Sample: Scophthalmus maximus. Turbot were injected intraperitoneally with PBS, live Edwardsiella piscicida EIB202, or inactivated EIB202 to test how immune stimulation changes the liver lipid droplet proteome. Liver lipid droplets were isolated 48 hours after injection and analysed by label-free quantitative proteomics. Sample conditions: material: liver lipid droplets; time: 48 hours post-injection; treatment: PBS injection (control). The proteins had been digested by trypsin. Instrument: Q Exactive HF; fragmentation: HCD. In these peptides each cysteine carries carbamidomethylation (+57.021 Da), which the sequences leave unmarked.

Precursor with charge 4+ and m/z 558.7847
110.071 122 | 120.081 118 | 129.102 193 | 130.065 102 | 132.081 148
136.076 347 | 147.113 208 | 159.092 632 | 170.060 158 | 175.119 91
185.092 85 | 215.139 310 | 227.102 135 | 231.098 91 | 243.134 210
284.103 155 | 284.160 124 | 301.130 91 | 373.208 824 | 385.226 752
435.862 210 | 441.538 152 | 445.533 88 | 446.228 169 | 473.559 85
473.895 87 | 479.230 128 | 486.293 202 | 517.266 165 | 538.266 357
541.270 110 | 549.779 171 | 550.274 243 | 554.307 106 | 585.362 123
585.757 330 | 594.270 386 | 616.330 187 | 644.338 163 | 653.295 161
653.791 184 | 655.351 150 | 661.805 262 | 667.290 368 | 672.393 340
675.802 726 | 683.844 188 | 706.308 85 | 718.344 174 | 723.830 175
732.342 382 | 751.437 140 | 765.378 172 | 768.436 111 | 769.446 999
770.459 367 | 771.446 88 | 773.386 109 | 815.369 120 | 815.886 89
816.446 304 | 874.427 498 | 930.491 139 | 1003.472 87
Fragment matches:
mz,ion
147.113,y1 +K
373.208,y3 +PE
486.293,y4 +L
585.362,y5 +V
672.393,y6 +S
769.446,y7 +P
385.226,y7^2
644.338,y17^3
594.270,b10^2
675.802,b11^2 +Y
732.342,b12^2 +I
129.102,y1-18
751.437,y7-18
284.103,b2-18
585.757,b10-17^2
667.290,b11-17^2
723.830,b12-17^2
185.092,PS internal
227.102,PE internal
284.160,PSV internal
706.308,PHNHGY internal
110.071,immonium H
136.076,immonium Y
159.092,immonium W
Best match: WDSQKPHNHGYIPSVLPEK, near certain, 99%
Chemical formula: C102H150N28O29 | Intensity explained: 54% | Bonds covered: 9 of 18 | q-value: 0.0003 | Precursor neutral mass: 2231.110 Da | Order not fixed by the main ion series: W1-D2, S3-G10, P17-E18